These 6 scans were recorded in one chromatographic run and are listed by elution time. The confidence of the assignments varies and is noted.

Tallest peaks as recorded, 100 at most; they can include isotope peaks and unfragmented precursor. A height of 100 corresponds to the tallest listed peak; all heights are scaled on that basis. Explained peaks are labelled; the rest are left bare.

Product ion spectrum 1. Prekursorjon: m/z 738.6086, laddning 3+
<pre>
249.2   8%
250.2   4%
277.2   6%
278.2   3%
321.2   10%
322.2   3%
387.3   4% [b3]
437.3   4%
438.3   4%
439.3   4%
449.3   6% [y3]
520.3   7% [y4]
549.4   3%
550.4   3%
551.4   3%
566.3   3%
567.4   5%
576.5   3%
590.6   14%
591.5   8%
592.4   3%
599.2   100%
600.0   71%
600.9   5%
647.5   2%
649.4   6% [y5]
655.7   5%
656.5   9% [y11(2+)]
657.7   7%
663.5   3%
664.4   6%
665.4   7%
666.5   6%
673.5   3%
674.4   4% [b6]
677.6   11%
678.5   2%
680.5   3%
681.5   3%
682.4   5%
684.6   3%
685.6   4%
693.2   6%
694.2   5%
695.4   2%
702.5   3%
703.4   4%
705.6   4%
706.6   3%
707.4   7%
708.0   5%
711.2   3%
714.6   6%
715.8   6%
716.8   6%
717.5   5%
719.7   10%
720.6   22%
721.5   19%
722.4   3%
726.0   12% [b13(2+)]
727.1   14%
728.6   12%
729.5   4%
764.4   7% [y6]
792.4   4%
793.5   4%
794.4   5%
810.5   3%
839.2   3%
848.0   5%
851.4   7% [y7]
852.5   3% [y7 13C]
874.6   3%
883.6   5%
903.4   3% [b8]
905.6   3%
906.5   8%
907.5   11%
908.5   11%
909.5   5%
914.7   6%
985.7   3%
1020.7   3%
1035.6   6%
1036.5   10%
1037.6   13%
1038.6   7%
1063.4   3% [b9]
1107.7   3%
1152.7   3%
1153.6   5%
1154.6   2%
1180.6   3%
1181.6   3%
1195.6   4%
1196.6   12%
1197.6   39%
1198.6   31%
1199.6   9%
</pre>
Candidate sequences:
- LLC[+57.0215]N[+0.9840]GDNDC[+57.0215]GDQSDEANC[+57.0215]R [more likely than not]
- LLC[+57.0215]NGDN[+0.9840]DC[+57.0215]GDQSDEANC[+57.0215]R [less likely]
Too few site-determining ions to place the modification firmly.

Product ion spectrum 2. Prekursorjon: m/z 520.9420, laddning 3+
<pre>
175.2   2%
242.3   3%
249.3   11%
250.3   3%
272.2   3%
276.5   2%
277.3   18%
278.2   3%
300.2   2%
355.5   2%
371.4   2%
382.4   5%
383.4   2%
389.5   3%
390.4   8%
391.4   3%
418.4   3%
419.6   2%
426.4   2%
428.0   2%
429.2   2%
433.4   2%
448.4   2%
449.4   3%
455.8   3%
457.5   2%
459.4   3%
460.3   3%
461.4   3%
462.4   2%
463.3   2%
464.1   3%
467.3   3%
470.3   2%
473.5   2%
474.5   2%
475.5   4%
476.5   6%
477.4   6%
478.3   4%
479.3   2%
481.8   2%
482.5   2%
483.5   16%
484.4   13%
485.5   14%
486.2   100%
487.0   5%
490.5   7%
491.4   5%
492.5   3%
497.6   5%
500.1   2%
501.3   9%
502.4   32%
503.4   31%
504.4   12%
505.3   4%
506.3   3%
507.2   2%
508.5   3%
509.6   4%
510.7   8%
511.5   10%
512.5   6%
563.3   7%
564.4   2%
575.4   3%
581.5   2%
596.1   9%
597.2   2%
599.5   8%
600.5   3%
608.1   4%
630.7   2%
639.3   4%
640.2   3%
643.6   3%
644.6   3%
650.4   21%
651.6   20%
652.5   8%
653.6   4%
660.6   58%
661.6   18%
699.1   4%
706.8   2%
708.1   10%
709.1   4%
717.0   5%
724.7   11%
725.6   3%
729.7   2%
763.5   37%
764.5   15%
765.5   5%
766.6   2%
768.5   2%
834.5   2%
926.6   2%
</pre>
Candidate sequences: unassigned

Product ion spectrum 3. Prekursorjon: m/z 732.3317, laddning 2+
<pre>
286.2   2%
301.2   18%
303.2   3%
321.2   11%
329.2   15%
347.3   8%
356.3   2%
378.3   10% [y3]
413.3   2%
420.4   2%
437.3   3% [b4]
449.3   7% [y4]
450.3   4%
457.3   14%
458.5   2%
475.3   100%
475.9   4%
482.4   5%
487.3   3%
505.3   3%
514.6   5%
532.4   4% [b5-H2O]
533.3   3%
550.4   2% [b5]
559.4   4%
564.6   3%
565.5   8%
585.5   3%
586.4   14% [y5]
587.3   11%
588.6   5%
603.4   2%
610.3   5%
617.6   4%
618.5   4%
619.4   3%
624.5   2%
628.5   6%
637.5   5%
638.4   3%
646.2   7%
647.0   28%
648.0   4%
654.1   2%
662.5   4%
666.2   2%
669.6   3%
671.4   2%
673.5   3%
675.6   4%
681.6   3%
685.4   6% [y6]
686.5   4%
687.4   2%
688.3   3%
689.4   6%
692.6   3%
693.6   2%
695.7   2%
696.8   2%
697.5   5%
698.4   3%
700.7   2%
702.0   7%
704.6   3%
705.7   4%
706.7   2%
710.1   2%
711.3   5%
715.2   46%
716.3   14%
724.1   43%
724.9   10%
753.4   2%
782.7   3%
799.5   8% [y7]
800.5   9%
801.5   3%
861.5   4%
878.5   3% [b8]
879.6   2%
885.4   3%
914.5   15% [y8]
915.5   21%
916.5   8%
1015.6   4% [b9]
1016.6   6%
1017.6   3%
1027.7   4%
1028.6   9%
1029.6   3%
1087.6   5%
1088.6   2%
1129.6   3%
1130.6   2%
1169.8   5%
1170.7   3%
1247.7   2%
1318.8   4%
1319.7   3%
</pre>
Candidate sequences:
- GDYTLN[+0.9840]NVHAC[+57.0215]AK [more likely than not]
- GDYTLNN[+0.9840]VHAC[+57.0215]AK [less likely]
Too few site-determining ions to place the modification firmly.

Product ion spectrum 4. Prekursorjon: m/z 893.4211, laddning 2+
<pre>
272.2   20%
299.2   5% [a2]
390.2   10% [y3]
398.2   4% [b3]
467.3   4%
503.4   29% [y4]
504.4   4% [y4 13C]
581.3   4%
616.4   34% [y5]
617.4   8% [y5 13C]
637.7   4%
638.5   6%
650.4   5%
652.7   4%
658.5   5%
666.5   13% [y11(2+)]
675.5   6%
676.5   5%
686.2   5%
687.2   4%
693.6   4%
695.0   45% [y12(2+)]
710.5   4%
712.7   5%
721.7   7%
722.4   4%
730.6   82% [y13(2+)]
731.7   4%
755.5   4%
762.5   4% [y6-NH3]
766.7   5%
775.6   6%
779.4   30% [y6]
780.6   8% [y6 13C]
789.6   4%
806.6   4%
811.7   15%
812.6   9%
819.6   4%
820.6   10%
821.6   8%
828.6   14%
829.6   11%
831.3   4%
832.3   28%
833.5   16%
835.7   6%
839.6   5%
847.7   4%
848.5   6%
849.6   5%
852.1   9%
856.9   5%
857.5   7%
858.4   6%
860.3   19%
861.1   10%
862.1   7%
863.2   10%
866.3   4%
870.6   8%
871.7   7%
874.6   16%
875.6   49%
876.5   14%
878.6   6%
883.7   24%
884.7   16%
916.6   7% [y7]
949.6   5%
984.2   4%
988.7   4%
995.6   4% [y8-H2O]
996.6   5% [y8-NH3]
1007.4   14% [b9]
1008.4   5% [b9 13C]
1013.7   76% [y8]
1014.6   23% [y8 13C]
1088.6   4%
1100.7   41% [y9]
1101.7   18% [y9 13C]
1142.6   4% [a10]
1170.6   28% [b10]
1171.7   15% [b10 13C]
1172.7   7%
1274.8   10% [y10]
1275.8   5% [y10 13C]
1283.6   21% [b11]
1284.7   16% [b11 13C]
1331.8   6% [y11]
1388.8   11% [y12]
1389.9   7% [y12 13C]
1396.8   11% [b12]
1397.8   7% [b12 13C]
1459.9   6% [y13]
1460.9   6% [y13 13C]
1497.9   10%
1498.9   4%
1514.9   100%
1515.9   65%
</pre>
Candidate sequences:
- YYAGGC[+71.0371]SPHYILNTR [more likely than not]

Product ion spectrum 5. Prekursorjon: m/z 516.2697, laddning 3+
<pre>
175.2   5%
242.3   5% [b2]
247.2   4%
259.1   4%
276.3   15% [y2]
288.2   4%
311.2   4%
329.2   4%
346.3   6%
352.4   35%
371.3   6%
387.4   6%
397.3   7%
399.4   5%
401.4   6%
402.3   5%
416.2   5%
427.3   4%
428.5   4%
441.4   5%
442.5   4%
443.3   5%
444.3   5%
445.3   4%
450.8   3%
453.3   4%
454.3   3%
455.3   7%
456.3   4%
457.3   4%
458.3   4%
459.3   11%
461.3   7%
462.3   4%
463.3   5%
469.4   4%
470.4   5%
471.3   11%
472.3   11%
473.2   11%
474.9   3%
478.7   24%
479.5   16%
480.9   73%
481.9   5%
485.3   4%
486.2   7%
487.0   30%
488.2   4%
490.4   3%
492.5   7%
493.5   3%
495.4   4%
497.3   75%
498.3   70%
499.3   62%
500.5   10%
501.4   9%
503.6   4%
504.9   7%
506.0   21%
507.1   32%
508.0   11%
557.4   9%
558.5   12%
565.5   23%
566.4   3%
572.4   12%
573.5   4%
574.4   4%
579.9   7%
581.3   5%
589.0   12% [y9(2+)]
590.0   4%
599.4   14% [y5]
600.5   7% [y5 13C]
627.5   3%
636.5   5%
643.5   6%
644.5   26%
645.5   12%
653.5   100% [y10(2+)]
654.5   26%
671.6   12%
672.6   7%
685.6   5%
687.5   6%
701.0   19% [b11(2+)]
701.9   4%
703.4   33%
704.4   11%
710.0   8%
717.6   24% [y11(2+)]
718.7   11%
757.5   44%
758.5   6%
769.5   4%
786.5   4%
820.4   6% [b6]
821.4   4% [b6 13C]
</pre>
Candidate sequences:
- LKEC[+57.0215]C[+57.0215]EKPLLEK [more likely than not]
- LKEC[+57.0215]C[+57.0215]D[+14.0157]KPLLEK [less likely]

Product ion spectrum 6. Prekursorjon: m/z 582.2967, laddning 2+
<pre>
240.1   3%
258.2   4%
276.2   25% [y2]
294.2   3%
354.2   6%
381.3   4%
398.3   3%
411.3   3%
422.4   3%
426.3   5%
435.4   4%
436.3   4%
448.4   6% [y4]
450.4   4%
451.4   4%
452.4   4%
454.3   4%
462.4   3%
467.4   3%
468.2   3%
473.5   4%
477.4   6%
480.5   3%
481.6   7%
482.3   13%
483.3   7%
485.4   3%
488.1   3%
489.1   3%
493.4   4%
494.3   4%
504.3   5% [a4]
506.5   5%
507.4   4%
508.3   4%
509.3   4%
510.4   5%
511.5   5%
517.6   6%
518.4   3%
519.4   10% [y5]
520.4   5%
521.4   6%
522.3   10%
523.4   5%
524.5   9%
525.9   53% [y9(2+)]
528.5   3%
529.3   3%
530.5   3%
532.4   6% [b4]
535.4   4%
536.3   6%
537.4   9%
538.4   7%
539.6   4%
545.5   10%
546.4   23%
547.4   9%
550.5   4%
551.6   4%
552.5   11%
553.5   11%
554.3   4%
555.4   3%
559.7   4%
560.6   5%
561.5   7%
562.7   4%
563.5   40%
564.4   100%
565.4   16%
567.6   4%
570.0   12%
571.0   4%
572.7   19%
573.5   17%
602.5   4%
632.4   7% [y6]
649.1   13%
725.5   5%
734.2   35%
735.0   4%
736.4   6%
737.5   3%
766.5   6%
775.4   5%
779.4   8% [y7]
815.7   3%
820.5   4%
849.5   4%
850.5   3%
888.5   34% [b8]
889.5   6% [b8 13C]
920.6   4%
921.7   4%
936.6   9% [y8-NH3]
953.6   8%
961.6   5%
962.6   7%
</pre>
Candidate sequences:
- IPC[+71.0371]FLAGDTR [more likely than not]

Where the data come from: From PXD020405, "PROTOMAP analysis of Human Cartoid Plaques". The origin of the sample is Homo sapiens. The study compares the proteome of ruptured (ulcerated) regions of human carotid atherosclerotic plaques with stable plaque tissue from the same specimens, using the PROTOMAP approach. 100 µg protein extract separated on 10% SDS-PAGE; each lane cut into 22 bands, in-gel trypsin digestion; label-free LC-MS/MS on LTQ or LTQ Orbitrap Velos. Conditions of this sample: material: carotid atherosclerotic plaque tissue; clinical group: carotid atherosclerosis; method: SDS-PAGE in-gel tryptic digest, label-free LC-MS/MS; fraction: gel band 9. The protease used was trypsin. Fragmentation method: CID. Fragment tolerance: 0.5 m/z.